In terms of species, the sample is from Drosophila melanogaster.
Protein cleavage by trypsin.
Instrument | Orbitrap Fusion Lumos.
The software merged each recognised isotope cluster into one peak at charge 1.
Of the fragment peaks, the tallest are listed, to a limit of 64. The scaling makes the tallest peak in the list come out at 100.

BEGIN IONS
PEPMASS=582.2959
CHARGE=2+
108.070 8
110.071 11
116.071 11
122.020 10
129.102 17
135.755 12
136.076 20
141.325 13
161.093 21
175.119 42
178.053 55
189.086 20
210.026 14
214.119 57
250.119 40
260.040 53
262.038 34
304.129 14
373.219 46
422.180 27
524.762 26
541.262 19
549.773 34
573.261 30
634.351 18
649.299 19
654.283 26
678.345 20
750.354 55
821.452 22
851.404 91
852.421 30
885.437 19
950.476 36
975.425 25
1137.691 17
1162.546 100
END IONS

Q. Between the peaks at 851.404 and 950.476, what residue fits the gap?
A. That is a gap of 99.072, so it matches valine (V) (residue mass 99.068).

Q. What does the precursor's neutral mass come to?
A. A neutral mass of 1162.577 Da follows from (m/z − 1.00728) × 2.

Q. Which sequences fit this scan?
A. VNVTTNISC[+57.0215]R (high)

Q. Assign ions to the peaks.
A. y1 = 175.119; b2 = 214.119; y3 = 422.180; y5 = 649.299; y6 = 750.354; y7 = 851.404; y8 = 950.476

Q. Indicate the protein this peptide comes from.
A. Unconventional myosin ID (Myo31DF, Q23978), residues 964 to 973.

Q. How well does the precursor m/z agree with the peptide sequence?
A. Using the theoretical m/z of 582.2955, one obtains an error of +0.7 ppm.

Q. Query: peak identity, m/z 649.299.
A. m/z 649.299 = y5; the last 5 residues (NISCR), charge 1+.